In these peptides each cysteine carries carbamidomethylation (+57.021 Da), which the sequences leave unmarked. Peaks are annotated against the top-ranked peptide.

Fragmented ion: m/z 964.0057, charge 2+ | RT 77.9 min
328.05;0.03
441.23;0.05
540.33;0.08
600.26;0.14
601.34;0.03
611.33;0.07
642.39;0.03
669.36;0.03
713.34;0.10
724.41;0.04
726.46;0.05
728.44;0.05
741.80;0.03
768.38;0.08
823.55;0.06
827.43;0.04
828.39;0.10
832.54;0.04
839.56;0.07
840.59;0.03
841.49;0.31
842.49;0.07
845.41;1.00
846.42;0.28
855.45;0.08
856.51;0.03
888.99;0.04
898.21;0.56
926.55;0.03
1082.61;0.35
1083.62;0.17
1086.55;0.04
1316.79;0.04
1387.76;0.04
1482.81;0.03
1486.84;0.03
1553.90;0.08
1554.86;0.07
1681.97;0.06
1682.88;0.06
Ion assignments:
| m/z | ion |
|---|---|
| 441.23 | b4 |
| 540.33 | b5 |
| 611.33 | b6 |
| 726.46 | b7 |
| 823.55 | b8-H2O |
| 827.43 | y8-H2O |
| 828.39 | y8-NH3 |
| 841.49 | b8 |
| 842.49 | b8 isotope |
| 845.41 | y8 |
| 846.42 | y8 isotope |
| 898.21 | b17²⁺ |
| 926.55 | a9 |
| 1082.61 | b10 |
| 1083.62 | b10 isotope |
| 1086.55 | y10 |
| 1316.79 | y12 |
| 1387.76 | y13 |
| 1482.81 | b14 |
| 1486.84 | y14 |
| 1553.90 | b15 |
| 1554.86 | b15 isotope |
| 1681.97 | b16 |
| 1682.88 | b16 isotope |
Peptide candidates: {"DVIIVADDLKPSDTAQLN": 0.99}
Modifications: none; Molecular formula: C83H139N21O31; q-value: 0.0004; Species: Mesomycoplasma hyopneumoniae; Termini: one end was not made by the enzyme

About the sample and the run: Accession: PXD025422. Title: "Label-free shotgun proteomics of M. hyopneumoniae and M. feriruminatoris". Species in the dataset: Mesomycoplasma hyopneumoniae 232 and Mycoplasma feriruminatoris. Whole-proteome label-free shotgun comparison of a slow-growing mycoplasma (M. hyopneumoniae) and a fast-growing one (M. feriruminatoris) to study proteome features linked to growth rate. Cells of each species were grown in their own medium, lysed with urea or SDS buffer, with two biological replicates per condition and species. Sample details: strain: 232; material: cells; medium: Hayflick medium without glucose with 0.5% sodium pyruvate; time: 48 h growth. Proteins were proteolysed with trypsin. The instrument in this experiment was LTQ Orbitrap Velos; ions were fragmented by CID. MS2 resolution: low (0.5 m/z tolerance).